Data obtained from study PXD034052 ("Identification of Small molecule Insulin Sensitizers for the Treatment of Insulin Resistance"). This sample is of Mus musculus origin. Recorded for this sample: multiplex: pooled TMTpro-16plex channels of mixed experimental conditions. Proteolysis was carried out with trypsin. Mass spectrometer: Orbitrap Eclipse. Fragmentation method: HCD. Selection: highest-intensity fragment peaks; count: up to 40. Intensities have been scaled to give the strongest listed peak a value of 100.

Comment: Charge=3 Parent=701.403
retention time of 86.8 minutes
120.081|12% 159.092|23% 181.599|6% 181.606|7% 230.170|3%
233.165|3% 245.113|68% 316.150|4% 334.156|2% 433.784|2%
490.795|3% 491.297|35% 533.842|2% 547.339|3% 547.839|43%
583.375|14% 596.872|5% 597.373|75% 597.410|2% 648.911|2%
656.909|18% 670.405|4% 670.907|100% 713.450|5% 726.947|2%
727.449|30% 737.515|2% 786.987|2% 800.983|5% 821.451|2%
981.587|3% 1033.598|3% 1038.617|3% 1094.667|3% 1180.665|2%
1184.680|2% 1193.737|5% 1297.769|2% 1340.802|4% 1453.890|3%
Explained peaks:
m/z 245.113: y2
m/z 316.150: y3
m/z 737.515: b1
m/z 433.784: b2^2
m/z 981.587: b3
m/z 491.297: b3^2
m/z 1094.667: b4
m/z 547.839: b4^2
m/z 1193.737: b5
m/z 597.373: b5^2
m/z 1340.802: b6
m/z 670.907: b6^2
m/z 1453.890: b7
m/z 727.449: b7^2
m/z 800.983: b8^2
m/z 334.156: int. FW
m/z 120.081: imm. F
m/z 159.092: imm. W
Putative IDs:
#1 [+304.2071]-K[+304.2071]EDLVFIFWAPE (near certain)
Mods: a TMTpro tag on the N-terminus and a TMTpro tag on K1
Formula: C90[13C]14H154N16[15N]4O25
Calculated mass: 2101.1745 Da
Explained intensity: 81%
Peptide ends: one end was not made by the enzyme
Residues whose order the peaks leave open: P11-E12